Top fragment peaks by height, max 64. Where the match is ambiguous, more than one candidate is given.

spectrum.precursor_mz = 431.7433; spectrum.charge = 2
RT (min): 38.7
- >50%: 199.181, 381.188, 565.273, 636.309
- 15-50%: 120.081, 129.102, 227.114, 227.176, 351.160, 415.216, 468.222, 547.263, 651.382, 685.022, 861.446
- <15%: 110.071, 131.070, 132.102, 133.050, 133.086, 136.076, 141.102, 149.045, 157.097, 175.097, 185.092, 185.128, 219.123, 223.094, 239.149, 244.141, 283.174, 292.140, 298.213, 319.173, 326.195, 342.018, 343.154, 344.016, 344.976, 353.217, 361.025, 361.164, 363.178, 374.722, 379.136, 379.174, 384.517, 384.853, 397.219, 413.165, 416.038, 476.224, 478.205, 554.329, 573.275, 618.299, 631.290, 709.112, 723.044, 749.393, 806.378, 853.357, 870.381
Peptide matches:
1. LLAPSPGHA: 0.99
Calculated monoisotopic mass: 861.4709 Da | Error: +1.4 ppm | Bonds covered: 6 of 8 | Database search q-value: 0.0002 | Protein match: Protocadherin-1 (PCDH1, Q08174) | Organism: Homo sapiens
Peak assignments: y2+ 227.114, y4+ 381.188, y5+ 468.222, y6+ 565.273, y7+ 636.309, y8+ 749.393, b2+ 227.176, b3+ 298.213, y4-H2O+ 363.178, y6-H2O+ 547.263, y7-H2O+ 618.299, a2+ 199.181, int(PS-CO) 157.097, int(PS) 185.092, int(LA) 185.128, int(PGH) 292.140, int(SPGH) 379.174, int(PSPGH) 476.224, imm H 110.071

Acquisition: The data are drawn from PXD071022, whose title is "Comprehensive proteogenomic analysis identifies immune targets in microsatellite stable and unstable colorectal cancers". The sample comes from Homo sapiens. Sample conditions: material: primary tumor tissue (colon); clinical group: colorectal adenocarcinoma; extract: HLA class I peptides (W6/32 immunoprecipitation). Take into account that no protease digestion was applied to these peptides. Measurements were performed with Orbitrap Ascend as the instrument.